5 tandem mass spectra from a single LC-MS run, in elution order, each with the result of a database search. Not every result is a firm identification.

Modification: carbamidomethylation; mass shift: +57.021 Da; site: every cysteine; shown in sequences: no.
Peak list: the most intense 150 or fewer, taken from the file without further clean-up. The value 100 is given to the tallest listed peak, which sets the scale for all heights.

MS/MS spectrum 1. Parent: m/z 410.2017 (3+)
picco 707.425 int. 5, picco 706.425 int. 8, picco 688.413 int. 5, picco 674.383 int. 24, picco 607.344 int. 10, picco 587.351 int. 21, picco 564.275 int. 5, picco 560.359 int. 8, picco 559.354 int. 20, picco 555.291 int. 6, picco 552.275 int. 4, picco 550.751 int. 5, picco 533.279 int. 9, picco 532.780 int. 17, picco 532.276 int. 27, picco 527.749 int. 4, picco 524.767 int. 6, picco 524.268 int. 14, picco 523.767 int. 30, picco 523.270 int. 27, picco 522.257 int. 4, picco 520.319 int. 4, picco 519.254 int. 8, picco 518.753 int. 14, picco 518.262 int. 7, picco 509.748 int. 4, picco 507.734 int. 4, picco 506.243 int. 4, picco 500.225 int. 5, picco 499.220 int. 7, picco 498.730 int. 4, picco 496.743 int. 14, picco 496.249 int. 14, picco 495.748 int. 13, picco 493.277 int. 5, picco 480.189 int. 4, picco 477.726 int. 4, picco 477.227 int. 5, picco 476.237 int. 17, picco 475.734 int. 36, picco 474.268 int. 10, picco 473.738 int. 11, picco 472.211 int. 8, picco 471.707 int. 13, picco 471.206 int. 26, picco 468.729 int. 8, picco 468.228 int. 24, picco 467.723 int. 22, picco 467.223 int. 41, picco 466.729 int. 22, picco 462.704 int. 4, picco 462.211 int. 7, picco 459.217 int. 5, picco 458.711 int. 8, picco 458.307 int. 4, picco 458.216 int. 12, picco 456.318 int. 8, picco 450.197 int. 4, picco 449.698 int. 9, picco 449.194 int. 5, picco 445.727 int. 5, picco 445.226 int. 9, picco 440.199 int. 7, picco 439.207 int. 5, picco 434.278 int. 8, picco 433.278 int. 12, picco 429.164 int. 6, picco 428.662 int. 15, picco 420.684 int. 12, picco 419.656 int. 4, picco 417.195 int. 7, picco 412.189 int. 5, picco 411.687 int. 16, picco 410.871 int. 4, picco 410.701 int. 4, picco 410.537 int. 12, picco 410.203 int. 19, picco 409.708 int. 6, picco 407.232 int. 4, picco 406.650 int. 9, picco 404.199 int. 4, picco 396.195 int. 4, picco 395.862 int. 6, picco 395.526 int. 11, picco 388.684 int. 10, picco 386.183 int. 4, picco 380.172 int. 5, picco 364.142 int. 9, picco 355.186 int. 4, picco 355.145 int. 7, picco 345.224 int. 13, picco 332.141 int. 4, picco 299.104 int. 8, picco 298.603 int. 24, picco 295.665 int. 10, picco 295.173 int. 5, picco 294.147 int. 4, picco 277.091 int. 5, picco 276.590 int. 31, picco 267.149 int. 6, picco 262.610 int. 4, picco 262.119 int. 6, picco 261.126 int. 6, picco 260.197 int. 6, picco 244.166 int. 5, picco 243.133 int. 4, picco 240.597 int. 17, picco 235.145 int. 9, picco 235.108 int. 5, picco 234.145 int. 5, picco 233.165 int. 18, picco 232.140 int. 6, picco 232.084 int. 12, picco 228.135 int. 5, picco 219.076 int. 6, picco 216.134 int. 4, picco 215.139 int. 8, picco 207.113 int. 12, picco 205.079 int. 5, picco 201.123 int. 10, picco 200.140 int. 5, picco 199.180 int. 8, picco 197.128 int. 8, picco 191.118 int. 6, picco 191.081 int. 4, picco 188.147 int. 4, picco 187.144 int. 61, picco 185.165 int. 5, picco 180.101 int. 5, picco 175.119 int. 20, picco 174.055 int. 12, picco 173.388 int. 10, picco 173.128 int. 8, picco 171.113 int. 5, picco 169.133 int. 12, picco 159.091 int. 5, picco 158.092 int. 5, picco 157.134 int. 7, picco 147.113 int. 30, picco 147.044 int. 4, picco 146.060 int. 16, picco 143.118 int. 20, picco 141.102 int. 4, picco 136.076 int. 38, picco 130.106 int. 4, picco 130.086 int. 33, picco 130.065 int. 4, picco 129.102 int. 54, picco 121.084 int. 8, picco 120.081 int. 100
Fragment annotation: 187.144 y3^2, 129.102 y1-H2O, 475.734 y8-CH4SO^2, 130.086 y1-NH3, 147.113 y1, 532.276 y9-CH4SO^2, 410.203 prec^3, 532.780 y9-CH4SO^2+i, 476.237 y8-CH4SO^2+i, 410.537 prec^3+i, 533.279 y9-CH4SO^2+2i, 197.128 b2-H2O, 456.318 y4-CH4SO, 215.139 b2, 499.220 y8-NH3^2, 260.197 y2, 564.275 y9^2, 507.734 y8^2, 410.871 prec^3+2i, 404.199 prec-H2O^3, 130.106 y1-H2O+i, 520.319 y4, 498.730 y8-H2O^2
Assignment: TLNNDIM[Oxidation]LIK and a calcium ion in place of two protons (+37.947 Da), position not fixed by the fragments [about even, 40%]; else other [about even, 60%]

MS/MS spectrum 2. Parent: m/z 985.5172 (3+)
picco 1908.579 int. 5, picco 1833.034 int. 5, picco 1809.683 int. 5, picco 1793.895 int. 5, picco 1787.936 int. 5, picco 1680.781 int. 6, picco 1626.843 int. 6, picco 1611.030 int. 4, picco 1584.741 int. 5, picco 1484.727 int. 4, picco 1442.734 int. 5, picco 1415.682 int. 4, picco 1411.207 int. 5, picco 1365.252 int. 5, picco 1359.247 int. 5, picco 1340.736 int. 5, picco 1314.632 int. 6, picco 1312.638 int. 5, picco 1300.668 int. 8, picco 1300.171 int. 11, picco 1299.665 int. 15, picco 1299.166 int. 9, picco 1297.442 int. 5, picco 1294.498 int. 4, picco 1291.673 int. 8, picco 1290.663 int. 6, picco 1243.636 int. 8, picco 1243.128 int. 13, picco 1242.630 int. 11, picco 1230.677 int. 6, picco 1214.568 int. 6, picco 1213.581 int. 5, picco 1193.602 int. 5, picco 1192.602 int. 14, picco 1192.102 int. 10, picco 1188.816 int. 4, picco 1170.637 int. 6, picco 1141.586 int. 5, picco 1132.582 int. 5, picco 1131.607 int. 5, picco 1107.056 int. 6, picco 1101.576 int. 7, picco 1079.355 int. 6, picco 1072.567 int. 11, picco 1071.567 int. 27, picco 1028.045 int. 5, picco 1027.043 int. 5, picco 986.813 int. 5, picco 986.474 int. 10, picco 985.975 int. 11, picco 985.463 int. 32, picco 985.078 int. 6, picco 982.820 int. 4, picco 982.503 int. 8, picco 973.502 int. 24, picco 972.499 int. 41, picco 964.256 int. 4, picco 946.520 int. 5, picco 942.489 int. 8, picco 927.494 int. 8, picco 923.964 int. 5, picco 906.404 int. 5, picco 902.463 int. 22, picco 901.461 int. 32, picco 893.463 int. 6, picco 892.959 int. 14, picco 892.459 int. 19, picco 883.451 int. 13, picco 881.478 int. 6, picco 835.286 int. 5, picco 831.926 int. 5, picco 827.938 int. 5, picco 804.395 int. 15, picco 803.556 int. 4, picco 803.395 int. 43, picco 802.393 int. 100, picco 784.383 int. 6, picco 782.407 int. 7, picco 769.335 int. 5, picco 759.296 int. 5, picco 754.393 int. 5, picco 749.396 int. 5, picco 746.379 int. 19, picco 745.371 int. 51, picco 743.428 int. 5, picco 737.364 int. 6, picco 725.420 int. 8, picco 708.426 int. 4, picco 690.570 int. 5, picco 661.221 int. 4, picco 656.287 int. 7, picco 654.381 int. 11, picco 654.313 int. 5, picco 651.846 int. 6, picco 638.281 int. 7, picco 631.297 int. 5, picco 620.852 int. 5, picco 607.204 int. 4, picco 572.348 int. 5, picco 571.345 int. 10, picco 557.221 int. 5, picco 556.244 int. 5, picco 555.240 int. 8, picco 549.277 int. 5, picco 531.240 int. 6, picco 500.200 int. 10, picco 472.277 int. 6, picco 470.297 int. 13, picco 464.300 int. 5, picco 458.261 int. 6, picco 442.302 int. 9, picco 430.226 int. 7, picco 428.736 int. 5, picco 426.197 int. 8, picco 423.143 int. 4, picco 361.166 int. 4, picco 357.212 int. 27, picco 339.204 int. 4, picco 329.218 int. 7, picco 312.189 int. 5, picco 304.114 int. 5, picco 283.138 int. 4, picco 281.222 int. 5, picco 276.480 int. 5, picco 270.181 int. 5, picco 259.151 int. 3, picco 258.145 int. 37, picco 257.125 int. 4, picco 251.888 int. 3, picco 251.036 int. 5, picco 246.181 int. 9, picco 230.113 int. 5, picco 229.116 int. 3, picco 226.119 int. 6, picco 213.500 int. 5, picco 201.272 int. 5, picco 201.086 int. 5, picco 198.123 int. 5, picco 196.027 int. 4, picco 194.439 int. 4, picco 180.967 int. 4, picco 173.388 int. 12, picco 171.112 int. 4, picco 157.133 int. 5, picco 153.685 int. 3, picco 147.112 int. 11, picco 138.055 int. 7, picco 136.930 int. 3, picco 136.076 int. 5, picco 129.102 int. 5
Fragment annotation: 802.393 y8, 745.371 y7, 803.395 y8+i, 972.499 y10, 258.145 b3, 901.461 y9, 1071.567 y11, 357.212 b4, 973.502 y10+i, 902.463 y9+i, 746.379 y7+i, 892.459 b17^2, 1299.665 y25^2+i, 804.395 y8+2i, 1192.602 y23^2+i, 892.959 b17^2+i, 470.297 b5, 883.451 y9-H2O, 1243.128 y24^2+i, 1242.630 y24^2, 147.112 y1, 1300.171 y25^2+2i, 654.381 b7-H2O, 1072.567 y11+i, 1192.102 y23^2, 500.200 PGTED internal, 571.345 b6, 442.302 a5, 1299.166 y25^2, 246.181 y2, 1243.636 y24^2+2i, 555.240 PQEAE internal, 426.197 PQEA internal, 1300.668 y25^2+3i, 725.420 b8-H2O, 1101.576 b11, 329.218 a4, 1170.637 y12, 784.383 y8-H2O, 893.463 b17^2+2i, 226.119 PQ internal, 1290.663 y25-NH3^2, 1141.586 y22^2, 827.938 b16^2, 743.428 b8, 198.123 PQ-CO internal, 1132.582 y22-H2O^2, 201.086 EA internal, 230.113 TQ internal, 270.181 GIV internal, 556.244 PQEAE internal+i, 1027.043 b20^2, 572.348 b6+i, 129.102 y1-H2O, 631.297 y6-NH3, 654.313 PQEAEV internal, 171.112 GI internal, 339.204 b4-H2O, 259.151 b3+i
Assignment: SGIVLTTATQEKPQEAEVVAVGPGTEDVK picked at isotope +1 [almost certain, 99%]
Modifications: none
Formula: C127H213N33O47
Order taken from the database: S1-I3, T9-E11, K12-A16, P23-D27

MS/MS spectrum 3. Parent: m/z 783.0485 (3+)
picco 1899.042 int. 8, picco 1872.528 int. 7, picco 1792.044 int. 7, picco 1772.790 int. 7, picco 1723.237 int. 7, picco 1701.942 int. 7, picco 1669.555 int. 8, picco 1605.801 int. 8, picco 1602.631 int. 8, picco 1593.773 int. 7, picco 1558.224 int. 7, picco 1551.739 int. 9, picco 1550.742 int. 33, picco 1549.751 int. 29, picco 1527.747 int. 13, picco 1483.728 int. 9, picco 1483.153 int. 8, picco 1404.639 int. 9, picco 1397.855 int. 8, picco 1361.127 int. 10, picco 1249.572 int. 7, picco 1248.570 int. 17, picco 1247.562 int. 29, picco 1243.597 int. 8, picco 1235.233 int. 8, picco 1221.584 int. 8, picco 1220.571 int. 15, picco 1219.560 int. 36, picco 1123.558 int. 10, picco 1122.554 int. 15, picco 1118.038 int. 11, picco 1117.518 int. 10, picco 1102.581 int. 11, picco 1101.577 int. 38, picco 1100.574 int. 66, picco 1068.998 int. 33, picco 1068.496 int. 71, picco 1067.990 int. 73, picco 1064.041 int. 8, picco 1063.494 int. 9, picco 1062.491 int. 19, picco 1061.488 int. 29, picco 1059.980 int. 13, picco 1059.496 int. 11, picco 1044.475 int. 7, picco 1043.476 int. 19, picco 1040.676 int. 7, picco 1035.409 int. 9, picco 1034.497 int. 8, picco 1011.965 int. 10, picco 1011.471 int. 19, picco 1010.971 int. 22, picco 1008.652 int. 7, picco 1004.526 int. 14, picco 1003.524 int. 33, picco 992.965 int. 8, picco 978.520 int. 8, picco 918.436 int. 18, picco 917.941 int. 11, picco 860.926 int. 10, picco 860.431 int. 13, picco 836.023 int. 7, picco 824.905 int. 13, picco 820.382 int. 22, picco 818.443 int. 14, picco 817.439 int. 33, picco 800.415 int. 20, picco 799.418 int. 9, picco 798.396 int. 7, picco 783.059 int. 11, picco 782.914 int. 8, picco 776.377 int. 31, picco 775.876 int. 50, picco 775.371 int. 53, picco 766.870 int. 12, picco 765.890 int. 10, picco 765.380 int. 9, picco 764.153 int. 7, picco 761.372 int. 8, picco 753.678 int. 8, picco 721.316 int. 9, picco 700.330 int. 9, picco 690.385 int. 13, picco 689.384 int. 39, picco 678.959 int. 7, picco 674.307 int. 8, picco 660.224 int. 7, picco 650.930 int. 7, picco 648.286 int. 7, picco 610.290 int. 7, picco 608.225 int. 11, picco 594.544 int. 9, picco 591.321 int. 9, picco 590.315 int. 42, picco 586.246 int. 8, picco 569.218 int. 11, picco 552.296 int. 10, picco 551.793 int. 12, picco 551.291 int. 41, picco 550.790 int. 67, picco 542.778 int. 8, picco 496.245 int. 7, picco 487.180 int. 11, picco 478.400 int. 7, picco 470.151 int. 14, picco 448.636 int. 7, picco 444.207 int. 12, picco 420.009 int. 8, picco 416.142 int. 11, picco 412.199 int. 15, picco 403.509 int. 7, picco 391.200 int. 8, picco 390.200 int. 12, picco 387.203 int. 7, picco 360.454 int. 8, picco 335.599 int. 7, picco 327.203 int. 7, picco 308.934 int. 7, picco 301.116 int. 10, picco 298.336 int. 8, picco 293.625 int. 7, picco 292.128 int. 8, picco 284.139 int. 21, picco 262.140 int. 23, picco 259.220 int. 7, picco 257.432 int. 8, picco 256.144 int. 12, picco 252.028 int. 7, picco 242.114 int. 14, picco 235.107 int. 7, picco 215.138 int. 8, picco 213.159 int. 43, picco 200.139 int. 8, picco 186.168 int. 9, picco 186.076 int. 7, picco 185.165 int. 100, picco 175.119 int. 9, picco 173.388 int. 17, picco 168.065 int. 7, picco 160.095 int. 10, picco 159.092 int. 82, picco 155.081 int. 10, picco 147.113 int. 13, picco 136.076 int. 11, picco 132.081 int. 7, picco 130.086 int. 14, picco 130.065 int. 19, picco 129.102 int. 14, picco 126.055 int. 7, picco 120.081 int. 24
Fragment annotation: 185.165 a2, 159.092 Imm-W, 1067.990 y19^2, 1068.496 y19^2+i, 550.790 y9^2, 1100.574 y9, 213.159 b2, 590.315 y5, 551.291 y9^2+i, 689.384 y6, 1101.577 y9+i, 817.439 y7, 1003.524 y8, 1068.998 y19^2+2i, 1061.488 b11, 1247.562 b12, 262.140 y2, 1010.971 y18^2, 820.382 b8, 284.139 WP internal, 800.415 y7-NH3, 1062.491 b11+i, 1011.471 y18^2+i, 1043.476 b11-H2O, 918.436 y16^2+i, 1248.570 b12+i, 412.199 PWQ internal, 129.102 y1-H2O, 1004.526 y8+i, 242.114 PGS internal, 130.086 y1-NH3, 818.443 y7+i, 1527.747 y13, 147.113 y1, 690.385 y6+i, 256.144 WP-CO internal, 551.793 y9^2+2i, 444.207 SLQD internal, 390.200 y3, 1102.581 y9+2i, 917.941 y16^2, 1117.518 y20^2, 301.116 NGE internal, 160.095 Imm-W+i, 155.081 PG internal, 552.296 y9^2+3i, 1011.965 y18^2+2i, 186.168 a2+i, 721.316 b7, 1063.494 b11+2i, 591.321 y5+i, 1044.475 b11-H2O+i, 327.203 b3, 496.245 b5-NH3, 1249.572 b12+2i
Assignment: IVNGEDAVPGSWPWQVSLQDK, carrying a sodium ion in place of a proton (+21.982 Da) at an undetermined site [highly likely, 90%]

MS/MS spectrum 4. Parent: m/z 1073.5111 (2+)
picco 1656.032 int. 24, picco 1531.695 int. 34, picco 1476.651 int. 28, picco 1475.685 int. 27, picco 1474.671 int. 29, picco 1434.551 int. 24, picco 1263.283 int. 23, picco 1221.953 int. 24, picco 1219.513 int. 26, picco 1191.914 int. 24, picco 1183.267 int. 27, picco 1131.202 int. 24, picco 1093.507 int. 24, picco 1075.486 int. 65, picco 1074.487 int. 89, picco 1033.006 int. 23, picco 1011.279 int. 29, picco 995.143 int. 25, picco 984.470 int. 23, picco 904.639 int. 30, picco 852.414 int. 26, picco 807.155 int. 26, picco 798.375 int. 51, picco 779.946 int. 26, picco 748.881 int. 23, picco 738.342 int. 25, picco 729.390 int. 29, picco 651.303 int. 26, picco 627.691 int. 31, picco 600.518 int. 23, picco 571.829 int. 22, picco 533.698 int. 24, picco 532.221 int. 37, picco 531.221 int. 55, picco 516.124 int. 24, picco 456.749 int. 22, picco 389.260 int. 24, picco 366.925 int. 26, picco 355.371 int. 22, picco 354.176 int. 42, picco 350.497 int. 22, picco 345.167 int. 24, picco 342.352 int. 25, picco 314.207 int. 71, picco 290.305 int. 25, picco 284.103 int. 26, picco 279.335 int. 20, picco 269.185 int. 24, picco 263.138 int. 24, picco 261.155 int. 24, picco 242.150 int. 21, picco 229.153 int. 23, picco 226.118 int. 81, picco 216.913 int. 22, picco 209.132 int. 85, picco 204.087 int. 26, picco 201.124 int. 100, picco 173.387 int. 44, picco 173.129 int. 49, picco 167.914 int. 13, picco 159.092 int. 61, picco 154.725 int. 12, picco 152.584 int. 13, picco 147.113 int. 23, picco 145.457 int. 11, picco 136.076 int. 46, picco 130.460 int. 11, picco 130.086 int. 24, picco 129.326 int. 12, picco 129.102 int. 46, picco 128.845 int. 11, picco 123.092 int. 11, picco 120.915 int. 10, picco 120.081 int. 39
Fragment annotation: 201.124 b2, 314.207 b3, 159.092 Imm-W, 173.129 a2, 129.102 y1-H2O, 136.076 Imm-Y, 120.081 Imm-F, 1531.695 y13, 1474.671 y12, 1475.685 y12+i, 130.086 y1-NH3, 261.155 y2, 147.113 y1
Assignment: TVIWNGPMGVFEFENYNK picked at isotope +1 [more likely than not, 70%]; else other [less likely, 30%]

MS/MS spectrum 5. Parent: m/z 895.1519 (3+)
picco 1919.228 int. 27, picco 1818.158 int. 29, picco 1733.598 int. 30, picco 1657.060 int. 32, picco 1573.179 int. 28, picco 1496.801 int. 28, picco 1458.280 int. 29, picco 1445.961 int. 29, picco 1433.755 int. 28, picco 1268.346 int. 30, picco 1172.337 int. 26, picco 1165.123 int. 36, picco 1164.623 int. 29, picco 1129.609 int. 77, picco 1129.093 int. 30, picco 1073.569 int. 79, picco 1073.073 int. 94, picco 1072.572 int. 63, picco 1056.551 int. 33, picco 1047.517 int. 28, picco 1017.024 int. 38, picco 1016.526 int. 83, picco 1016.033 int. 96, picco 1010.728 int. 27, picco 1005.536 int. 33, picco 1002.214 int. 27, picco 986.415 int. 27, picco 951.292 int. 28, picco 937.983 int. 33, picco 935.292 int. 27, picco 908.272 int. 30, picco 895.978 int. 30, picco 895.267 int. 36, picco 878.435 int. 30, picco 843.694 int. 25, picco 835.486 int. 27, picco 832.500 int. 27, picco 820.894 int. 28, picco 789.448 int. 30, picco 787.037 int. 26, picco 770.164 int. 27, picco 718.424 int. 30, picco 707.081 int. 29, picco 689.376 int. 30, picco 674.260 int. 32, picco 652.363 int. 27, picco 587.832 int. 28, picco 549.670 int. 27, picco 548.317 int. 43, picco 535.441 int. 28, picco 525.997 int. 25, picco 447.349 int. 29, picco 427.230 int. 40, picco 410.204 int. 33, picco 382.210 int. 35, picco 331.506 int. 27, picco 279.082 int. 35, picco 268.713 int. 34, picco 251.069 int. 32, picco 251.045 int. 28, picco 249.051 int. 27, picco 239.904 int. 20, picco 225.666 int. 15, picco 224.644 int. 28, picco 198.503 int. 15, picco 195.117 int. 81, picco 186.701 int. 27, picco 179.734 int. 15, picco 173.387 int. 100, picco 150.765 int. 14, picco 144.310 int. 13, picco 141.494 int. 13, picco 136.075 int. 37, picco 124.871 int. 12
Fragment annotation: 1016.033 y20^2, 1073.073 y21^2+i, 1016.526 y20^2+i, 1073.569 y21^2+2i, 1072.572 y21^2, 548.317 y4, 427.230 b5, 1017.024 y20^2+2i, 136.075 Imm-Y, 1165.123 y23^2+i, 410.204 b5-NH3, 937.983 y18^2, 718.424 y6, 1164.623 y23^2
Assignment: LGANAILGVSLAALYASAESAGLPLYR with a sodium ion in place of a proton (+21.982 Da) (unlocalised) [about even, 40%]; else other [about even, 60%]

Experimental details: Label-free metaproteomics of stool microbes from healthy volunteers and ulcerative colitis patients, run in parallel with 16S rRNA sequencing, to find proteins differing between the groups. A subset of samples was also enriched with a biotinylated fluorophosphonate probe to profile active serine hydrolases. The sample: organism: human gut microbiota; material: fecal microbes (stool). The protease here was trypsin. Acquisition: HCD on Orbitrap Fusion.